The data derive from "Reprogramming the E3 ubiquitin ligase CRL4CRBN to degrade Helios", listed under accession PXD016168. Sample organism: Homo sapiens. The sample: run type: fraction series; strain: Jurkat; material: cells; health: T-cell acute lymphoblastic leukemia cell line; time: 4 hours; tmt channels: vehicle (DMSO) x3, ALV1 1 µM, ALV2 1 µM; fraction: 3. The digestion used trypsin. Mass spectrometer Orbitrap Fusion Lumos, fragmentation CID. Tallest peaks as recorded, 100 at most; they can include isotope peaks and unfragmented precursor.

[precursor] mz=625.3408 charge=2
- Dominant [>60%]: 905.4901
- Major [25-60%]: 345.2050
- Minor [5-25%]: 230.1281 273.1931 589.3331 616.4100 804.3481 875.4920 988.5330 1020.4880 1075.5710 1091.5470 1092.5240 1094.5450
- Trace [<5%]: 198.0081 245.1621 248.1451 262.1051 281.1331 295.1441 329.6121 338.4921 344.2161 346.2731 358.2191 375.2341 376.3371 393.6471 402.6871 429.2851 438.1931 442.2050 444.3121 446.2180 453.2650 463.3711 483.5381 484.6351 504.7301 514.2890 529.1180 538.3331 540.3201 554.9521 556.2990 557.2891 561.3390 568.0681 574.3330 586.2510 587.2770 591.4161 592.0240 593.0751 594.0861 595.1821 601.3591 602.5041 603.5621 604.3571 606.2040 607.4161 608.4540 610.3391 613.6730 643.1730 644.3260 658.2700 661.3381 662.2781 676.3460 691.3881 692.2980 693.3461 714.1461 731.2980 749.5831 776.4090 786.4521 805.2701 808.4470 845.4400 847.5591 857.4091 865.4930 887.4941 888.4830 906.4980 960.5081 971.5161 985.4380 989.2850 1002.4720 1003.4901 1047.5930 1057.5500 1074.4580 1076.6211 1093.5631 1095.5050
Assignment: [TMT6plex]-DPFSQALSR - confident, 99%
Mods: a TMT 6/10/11-plex tag on the N-terminus; Precursor mass error: +0.4 ppm; Matched intensity: 56%; Bonds covered: 7 of 8; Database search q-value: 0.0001; Residues the ladder does not order: Q5-A6
What each peak is: 345.2050 b1 | 358.2191 y3-NH3 | 375.2341 y3 | 453.2650 y8^2 | 557.2891 y5-NH3 | 561.3390 a3 | 574.3330 y5 | 589.3331 b3 | 644.3260 y6-NH3 | 661.3381 y6 | 676.3460 b4 | 808.4470 y7 | 857.4091 b6-H2O | 887.4941 y8-H2O | 888.4830 y8-NH3 | 905.4901 y8 | 906.4980 y8 M+1 | 971.5161 b7-NH3 | 988.5330 b7 | 1057.5500 b8-H2O | 1075.5710 b8